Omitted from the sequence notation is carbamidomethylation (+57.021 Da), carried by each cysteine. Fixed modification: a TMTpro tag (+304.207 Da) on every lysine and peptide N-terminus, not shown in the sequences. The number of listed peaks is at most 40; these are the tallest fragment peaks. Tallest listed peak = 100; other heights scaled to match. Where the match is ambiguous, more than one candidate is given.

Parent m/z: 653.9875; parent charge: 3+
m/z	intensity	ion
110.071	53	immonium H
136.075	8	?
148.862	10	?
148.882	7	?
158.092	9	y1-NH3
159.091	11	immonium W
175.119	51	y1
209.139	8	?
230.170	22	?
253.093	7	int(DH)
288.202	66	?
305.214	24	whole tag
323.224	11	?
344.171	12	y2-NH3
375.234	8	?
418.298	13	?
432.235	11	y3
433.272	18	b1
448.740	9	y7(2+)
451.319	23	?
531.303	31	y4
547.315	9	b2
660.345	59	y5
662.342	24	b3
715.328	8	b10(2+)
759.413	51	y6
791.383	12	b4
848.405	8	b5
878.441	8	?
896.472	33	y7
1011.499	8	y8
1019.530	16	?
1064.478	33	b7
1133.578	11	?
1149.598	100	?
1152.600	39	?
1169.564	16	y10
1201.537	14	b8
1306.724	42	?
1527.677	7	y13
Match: QNDEGTDHVEVAWR (prob. 0.99)
PTMs: only the fixed ones; Elemental formula: C77[13C]7H127N23[15N]2O29; Monoisotopic mass: 1958.9407 Da; Share of listed intensity explained: 57%; Cleavages seen: 12 of 13; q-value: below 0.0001; Protein match: Beta-1,4-N-acetylgalactosaminyltransferase 3 (B4galnt3, Q6L8S8); Protein positions: 251-264

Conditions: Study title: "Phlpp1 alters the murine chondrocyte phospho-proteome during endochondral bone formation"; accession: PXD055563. In terms of species, the sample is from Mus musculus. The digesting enzyme was trypsin. The mass spectrometer used for acquisition was Orbitrap Fusion Lumos.